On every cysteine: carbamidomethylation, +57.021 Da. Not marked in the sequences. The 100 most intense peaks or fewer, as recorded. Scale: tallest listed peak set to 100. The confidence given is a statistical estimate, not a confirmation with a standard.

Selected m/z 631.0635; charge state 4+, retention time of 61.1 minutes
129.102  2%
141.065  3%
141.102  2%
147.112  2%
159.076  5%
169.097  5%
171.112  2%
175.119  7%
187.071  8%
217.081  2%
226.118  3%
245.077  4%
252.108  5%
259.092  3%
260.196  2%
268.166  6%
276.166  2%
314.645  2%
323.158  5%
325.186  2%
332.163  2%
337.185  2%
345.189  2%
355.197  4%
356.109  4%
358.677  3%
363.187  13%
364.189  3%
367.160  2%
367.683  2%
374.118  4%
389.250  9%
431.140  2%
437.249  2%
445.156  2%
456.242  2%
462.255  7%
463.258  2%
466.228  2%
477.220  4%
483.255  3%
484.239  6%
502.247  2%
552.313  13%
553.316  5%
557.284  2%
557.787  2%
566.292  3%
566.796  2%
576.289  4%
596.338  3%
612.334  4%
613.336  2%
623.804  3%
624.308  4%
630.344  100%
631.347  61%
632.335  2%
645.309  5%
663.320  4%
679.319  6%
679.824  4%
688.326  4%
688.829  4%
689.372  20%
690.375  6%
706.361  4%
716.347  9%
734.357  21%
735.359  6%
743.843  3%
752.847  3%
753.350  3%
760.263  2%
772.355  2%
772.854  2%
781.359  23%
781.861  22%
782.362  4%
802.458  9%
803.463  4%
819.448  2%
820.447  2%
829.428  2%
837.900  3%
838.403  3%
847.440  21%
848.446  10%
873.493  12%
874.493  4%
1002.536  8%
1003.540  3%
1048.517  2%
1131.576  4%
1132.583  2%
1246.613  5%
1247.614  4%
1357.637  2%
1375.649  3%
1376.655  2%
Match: NHPQVSALLGEEDEEALHYLTR [98%]
Elemental formula: C109H169N31O38; Share of listed intensity explained: 62%; Cleavages seen: 19 of 21; Source protein: Protein SET (SET, Q01105); Location: 101-122; Protein's organism: Homo sapiens; Observed mass: 2520.225 Da; Stretches of unproven order: N1-H2, P3-Q4
Annotation:
| m/z | ion |
|---|---|
| 141.065 | int. SA-18 |
| 159.076 | int. SA |
| 171.112 | int. LG |
| 175.119 | y1 |
| 187.071 | int. GE |
| 217.081 | int. ED-28 |
| 226.118 | int. PQ |
| 245.077 | int. ED |
| 252.108 | b2 |
| 259.092 | int. EE |
| 276.166 | y2 |
| 323.158 | b6-18(2+) |
| 325.186 | int. PQV |
| 332.163 | b6(2+) |
| 345.189 | y5(2+) |
| 356.109 | int. EED-18 |
| 358.677 | b7-18(2+) |
| 367.683 | b7(2+) |
| 374.118 | int. EED |
| 389.250 | y3 |
| 431.140 | int. GEED |
| 437.249 | y7(2+) |
| 445.156 | int. DEEA |
| 477.220 | b4 |
| 483.255 | int. PQVSA |
| 552.313 | y4 |
| 553.316 | y4+i |
| 557.284 | y9-18(2+) |
| 557.787 | y9-18(2+)+i |
| 566.292 | y9(2+) |
| 566.796 | y9(2+)+i |
| 576.289 | b5 |
| 596.338 | int. PQVSAL |
| 623.804 | y10(2+) |
| 624.308 | y10(2+)+i |
| 645.309 | b6-18 |
| 663.320 | b6 |
| 679.319 | y11-18(2+) |
| 679.824 | y11-18(2+)+i |
| 688.326 | y11(2+) |
| 688.829 | y11(2+)+i |
| 689.372 | y5 |
| 690.375 | y5+i |
| 706.361 | a7 |
| 716.347 | b7-18 |
| 734.357 | b7 |
| 735.359 | b7+i |
| 743.843 | y12-18(2+) |
| 752.847 | y12(2+) |
| 753.350 | y12(2+)+i |
| 772.355 | y13-18(2+) |
| 772.854 | y13-18(2+)+i |
| 781.359 | y13(2+) |
| 781.861 | y13(2+)+i |
| 782.362 | y13(2+)+2i |
| 802.458 | y6 |
| 803.463 | y6+i |
| 819.448 | a8 |
| 820.447 | a8+i |
| 829.428 | b8-18 |
| 837.900 | y14(2+) |
| 838.403 | y14(2+)+i |
| 847.440 | b8 |
| 848.446 | b8+i |
| 873.493 | y7 |
| 874.493 | y7+i |
| 1002.536 | y8 |
| 1003.540 | y8+i |
| 1131.576 | y9 |
| 1132.583 | y9+i |
| 1246.613 | y10 |
| 1247.614 | y10+i |
| 1357.637 | y11-18 |
| 1375.649 | y11 |
| 1376.655 | y11+i |

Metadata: The sample is from Homo sapiens. Experimental condition: clinical group: histologically normal; time: adult; material: CD4+ T cells; extract: basic reversed-phase peptide fractionation; method: basic reversed-phase fractionation, LTQ Orbitrap Elite; fraction: 10. How were the ions fragmented? By HCD.